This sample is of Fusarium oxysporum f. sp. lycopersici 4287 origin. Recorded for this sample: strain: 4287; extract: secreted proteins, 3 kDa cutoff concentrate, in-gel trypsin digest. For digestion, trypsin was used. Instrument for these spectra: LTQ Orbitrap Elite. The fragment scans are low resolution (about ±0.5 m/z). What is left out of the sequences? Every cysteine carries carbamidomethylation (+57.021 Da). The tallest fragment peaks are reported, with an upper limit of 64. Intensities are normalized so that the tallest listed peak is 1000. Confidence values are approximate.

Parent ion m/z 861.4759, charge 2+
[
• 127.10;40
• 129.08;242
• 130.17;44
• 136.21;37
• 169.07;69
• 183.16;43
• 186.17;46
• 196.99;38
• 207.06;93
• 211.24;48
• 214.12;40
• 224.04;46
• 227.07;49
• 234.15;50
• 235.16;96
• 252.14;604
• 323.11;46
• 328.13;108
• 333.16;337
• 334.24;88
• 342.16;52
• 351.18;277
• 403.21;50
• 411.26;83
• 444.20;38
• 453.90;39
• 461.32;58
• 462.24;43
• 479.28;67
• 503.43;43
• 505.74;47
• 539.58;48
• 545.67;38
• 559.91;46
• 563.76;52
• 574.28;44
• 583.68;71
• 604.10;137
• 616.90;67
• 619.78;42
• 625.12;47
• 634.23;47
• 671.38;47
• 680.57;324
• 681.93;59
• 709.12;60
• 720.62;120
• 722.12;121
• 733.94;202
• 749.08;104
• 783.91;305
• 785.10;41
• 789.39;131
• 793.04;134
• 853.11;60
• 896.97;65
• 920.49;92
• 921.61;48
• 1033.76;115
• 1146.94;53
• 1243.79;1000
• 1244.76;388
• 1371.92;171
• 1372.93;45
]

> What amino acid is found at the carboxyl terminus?
Arginine, written R.

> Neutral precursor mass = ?
1720.937 Da. Working: subtract the proton mass 1.00728 from the m/z, then multiply by 2.

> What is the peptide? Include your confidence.
HNVKPLISIGGWTGSR
Est. probability: 0.99

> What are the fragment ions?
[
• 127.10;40 n/a
• 129.08;242 n/a
• 130.17;44 n/a
• 136.21;37 n/a
• 169.07;69 n/a
• 183.16;43 n/a
• 186.17;46 n/a
• 196.99;38 n/a
• 207.06;93 n/a
• 211.24;48 n/a
• 214.12;40 n/a
• 224.04;46 n/a
• 227.07;49 n/a
• 234.15;50 b(2)-H2O
• 235.16;96 b(2)-NH3
• 252.14;604 b(2)
• 323.11;46 n/a
• 328.13;108 n/a
• 333.16;337 b(3)-H2O
• 334.24;88 n/a
• 342.16;52 n/a
• 351.18;277 b(3)
• 403.21;50 y(4)-NH3
• 411.26;83 n/a
• 444.20;38 n/a
• 453.90;39 n/a
• 461.32;58 b(4)-H2O
• 462.24;43 n/a
• 479.28;67 b(4)
• 503.43;43 n/a
• 505.74;47 n/a
• 539.58;48 n/a
• 545.67;38 n/a
• 559.91;46 n/a
• 563.76;52 n/a
• 574.28;44 n/a
• 583.68;71 n/a
• 604.10;137 n/a
• 616.90;67 n/a
• 619.78;42 n/a
• 625.12;47 n/a
• 634.23;47 n/a
• 671.38;47 b(6)-H2O
• 680.57;324 n/a
• 681.93;59 n/a
• 709.12;60 n/a
• 720.62;120 y(7)
• 722.12;121 b(14)-H2O²⁺
• 733.94;202 n/a
• 749.08;104 n/a
• 783.91;305 n/a
• 785.10;41 n/a
• 789.39;131 n/a
• 793.04;134 y(15)²⁺
• 853.11;60 n/a
• 896.97;65 n/a
• 920.49;92 y(9)
• 921.61;48 y(9) 13C
• 1033.76;115 y(10)
• 1146.94;53 n/a
• 1243.79;1000 y(12)
• 1244.76;388 y(12) 13C
• 1371.92;171 y(13)
• 1372.93;45 y(13) 13C
]

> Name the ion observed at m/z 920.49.
The peak at m/z 920.49 is the ion y(9), which here means the last 9 residues (SIGGWTGSR), charge 1+.

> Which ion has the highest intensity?
mz=1243.79; ion=y(12); description=the last 12 residues (PLISIGGWTGSR), charge 1+

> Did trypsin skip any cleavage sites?
No, none.

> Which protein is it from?
chitinase (FOXG_10034, A0A0J9VDI4), residues 93 to 108.